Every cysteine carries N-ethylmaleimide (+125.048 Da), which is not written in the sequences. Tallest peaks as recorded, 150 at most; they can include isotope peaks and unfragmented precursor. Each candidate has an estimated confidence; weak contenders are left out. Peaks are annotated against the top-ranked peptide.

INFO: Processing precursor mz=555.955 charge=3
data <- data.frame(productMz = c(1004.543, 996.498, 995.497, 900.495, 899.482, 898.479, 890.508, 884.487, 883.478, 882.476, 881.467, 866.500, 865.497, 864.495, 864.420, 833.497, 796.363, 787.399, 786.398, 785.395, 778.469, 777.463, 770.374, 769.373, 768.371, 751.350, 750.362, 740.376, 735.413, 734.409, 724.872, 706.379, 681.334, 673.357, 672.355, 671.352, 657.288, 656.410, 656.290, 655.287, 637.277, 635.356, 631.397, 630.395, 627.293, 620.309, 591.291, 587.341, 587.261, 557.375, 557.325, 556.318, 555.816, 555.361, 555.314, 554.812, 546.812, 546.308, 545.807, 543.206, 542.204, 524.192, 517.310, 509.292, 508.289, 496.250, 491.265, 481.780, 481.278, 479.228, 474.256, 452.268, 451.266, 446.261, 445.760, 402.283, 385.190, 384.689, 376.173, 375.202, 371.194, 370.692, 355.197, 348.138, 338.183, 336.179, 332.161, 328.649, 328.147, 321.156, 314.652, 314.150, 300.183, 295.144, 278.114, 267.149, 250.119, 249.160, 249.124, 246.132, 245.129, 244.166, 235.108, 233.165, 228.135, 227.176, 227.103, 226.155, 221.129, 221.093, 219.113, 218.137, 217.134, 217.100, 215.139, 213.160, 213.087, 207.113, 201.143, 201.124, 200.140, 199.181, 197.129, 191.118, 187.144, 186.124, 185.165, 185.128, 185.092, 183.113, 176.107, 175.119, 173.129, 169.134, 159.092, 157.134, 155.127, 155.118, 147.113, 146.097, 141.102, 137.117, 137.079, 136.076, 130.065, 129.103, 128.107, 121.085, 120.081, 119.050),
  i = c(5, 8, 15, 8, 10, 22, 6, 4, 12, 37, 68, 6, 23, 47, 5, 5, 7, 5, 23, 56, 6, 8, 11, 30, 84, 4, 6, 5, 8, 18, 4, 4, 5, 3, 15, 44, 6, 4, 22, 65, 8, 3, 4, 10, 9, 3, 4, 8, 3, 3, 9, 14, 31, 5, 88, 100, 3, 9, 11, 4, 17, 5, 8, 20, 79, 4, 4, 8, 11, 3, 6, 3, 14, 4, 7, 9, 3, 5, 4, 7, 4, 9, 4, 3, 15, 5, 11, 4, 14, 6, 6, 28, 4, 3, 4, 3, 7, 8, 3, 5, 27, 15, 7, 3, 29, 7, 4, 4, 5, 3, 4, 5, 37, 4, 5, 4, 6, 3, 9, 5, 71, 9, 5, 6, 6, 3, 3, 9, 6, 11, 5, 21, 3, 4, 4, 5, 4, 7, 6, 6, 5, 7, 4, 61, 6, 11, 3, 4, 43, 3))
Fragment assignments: 175.119: y_1 | 338.183: y_2 | 451.266: y_3 | 508.289: y_4 | 671.352: y_5 | 336.179: y_5++ | 785.395: y_6 | 898.479: y_7 | 542.204: b_4 | 655.287: b_5 | 328.147: b_5++ | 768.371: b_6 | 384.689: b_6++ | 995.497: b_8 | 321.156: y_2-NH3 | 491.265: y_4-NH3 | 227.103: b_2-CH4SO | 524.192: b_4-H2O | 591.291: b_5-CH4SO | 637.277: b_5-H2O | 750.362: b_6-H2O | 751.350: b_6-NH3 | 376.173: b_6-NH3++ | 627.293: a_5 | 740.376: a_6 | 199.181: LL-CO internal | 200.140: NL-CO internal | 221.093: YG internal | 227.176: LL internal | 228.135: NL internal | 250.119: NY-CO internal | 278.114: NY internal | 136.076: imm(Y) | 137.079: imm(Y) iso1 | 201.143: NL-CO internal iso1 | 328.649: b_5++ iso1 | 385.190: b_6++ iso1 | 452.268: y_3 iso1 | 509.292: y_4 iso1 | 543.206: b_4 iso1 | 656.290: b_5 iso1 | 657.288: b_5 iso2 | 672.355: y_5 iso1 | 673.357: y_5 iso2 | 769.373: b_6 iso1 | 770.374: b_6 iso2 | 786.398: y_6 iso1 | 787.399: y_6 iso2 | 899.482: y_7 iso1 | 996.498: b_8 iso1
Assignment: (+42.01)-M(+15.99)THNLLLNYGLYR
Probability correct: 0.55
Could also be: none found
Observed mass: 1664.843 Da

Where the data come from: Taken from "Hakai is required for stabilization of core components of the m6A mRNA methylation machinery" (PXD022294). The biological material was derived from Drosophila melanogaster. The protease here was trypsin. Mass spectrometer Q Exactive Plus, fragmentation HCD.